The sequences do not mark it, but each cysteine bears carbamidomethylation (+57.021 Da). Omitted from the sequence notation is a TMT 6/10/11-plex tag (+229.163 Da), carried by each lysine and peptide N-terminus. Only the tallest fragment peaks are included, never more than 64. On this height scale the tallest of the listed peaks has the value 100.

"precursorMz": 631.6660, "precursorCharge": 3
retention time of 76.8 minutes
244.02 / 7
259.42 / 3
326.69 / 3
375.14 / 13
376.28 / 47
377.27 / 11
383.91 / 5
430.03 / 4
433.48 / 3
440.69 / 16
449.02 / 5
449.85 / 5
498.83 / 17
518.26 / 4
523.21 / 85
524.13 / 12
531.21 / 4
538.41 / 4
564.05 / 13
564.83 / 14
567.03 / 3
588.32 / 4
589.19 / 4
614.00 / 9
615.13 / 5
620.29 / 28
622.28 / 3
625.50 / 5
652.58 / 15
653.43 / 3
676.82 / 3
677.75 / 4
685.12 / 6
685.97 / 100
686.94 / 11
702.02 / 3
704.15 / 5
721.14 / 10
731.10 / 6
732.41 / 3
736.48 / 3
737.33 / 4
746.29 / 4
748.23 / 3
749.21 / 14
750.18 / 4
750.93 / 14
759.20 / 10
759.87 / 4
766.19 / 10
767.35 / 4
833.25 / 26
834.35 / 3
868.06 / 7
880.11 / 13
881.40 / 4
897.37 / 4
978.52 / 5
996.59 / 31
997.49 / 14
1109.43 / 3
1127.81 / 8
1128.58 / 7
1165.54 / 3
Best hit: VFLDEYMNEFK
Probability: 99%
PTMs: only the fixed ones
Share of listed intensity explained: 61%
Bond coverage: 5 of 10
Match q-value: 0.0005
Source protein: Unconventional myosin-IXa (MYO9A, B2RTY4)
Protein positions: 1959-1969
Taxon: Homo sapiens
Peak annotations: b9 2+ at 685.97; y2 at 523.21; y1 at 376.28; b6 at 996.59; b5 at 833.25; b6 2+ at 498.83; y5-NH3 2+ or y5-H2O 2+ at 440.69; y3 or y8 2+ at 652.58; b6 13C at 997.49; b7 2+ at 564.05; y2 13C at 524.13; y1 13C at 377.27; b10 2+ at 759.20; y4 at 766.19; b7 at 1127.81; b6-H2O at 978.52; y5 at 897.37; y4 13C at 767.35; b5 13C at 834.35

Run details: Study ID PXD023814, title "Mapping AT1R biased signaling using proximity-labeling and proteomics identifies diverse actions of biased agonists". Sample from Homo sapiens. Sample details: material: cells (streptavidin-enriched proximity-labeled proteins); genotype: doxycycline-inducible AT1R-APEX overexpression; extract: biotin-streptavidin enrichment; method: TMT multiplexed labeling, Orbitrap. Digest: trypsin. Spectra were acquired by CID fragmentation. Expect fragment mass errors of up to 0.5 m/z.